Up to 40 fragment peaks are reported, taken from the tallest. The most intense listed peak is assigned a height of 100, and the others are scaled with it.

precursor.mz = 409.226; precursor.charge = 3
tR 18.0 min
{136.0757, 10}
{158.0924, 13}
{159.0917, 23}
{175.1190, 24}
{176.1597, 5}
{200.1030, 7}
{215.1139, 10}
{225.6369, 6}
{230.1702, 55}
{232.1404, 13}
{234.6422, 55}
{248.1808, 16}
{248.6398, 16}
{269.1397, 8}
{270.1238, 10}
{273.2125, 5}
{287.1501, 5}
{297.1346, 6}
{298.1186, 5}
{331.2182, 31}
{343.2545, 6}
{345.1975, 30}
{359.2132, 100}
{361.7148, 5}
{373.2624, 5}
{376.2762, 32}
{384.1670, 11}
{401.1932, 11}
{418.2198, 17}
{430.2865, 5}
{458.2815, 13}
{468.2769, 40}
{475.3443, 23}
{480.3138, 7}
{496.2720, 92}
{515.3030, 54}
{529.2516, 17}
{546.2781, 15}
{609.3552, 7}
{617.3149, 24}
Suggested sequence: [TMT6plex]-EHLAQWGR (confidence 99%)
Modified residues: a TMT 6/10/11-plex tag on the N-terminus
Elemental formula: C52[13C]4H85N16[15N]O14
Theoretical neutral mass: 1224.6566 Da
Bond coverage: 7 of 7
Measured neutral mass: 1224.656 Da
Order taken from the database: none
Peak identities:
ion	m/z
y1-NH3	158.0924
immonium W	159.0917
y1	175.1190
internal AQ	200.1030
y2-NH3	215.1139
cleaved tag	230.1702
y2	232.1404
b2++	248.6398
a1	331.2182
b1	359.2132
y3-NH3	401.1932
y3	418.2198
a2	468.2769
b2	496.2720
y4-NH3	529.2516
y4	546.2781
b3	609.3552
y5	617.3149

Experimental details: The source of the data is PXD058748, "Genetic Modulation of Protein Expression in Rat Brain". The sample was sourced from Rattus norvegicus. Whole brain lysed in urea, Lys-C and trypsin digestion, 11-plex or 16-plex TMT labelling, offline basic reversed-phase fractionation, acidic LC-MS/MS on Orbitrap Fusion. Experimental condition: material: whole brain. enzyme=trypsin. Run on Orbitrap Fusion, fragmented with HCD.